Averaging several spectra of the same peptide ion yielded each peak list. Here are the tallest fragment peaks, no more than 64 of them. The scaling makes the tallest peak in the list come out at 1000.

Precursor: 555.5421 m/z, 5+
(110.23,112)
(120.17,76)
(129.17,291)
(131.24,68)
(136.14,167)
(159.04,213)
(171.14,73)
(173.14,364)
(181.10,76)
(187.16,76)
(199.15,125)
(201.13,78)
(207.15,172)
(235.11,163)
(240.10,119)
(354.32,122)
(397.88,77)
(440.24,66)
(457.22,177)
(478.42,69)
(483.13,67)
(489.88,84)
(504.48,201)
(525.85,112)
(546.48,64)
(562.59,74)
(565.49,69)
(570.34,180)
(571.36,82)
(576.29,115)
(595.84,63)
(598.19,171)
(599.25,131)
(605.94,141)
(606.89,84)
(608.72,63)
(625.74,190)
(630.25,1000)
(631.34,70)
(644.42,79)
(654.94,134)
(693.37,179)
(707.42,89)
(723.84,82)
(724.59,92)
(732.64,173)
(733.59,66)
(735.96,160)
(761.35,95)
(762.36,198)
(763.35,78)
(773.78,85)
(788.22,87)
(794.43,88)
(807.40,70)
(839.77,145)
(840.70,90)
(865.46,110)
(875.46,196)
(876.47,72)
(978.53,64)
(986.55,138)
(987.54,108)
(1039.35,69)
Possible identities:
  ASVPTIKFLLEKGAKVILASHLGRPK	0.99
Mods: none | Theoretical neutral mass: 2772.6742 Da | Explained intensity: 31% | Bond coverage: 14 of 25
Interpreted peaks:
159.04 → b2
570.34 → y5
693.37 → b13^2 or y19^3
457.22 → y4
839.77 → y23^3
354.32 → y6^2
240.10 → b3-18
525.85 → y15^3
110.23 → Imm-H
865.46 → y8
707.42 → y6
794.43 → y7
788.22 → y15^2
489.88 → y9^2
723.84 → y14^2
571.36 → y5+i
397.88 → y7^2
120.17 → Imm-F
807.40 → y22^3
1039.35 → y19^2
483.13 → y14^3
440.24 → y4-17
978.53 → y9
546.48 → y10^2
595.84 → y11^2

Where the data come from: Source species: Zea mays. Spectra were acquired by HCD fragmentation. Fragment tolerance: 0.5 m/z.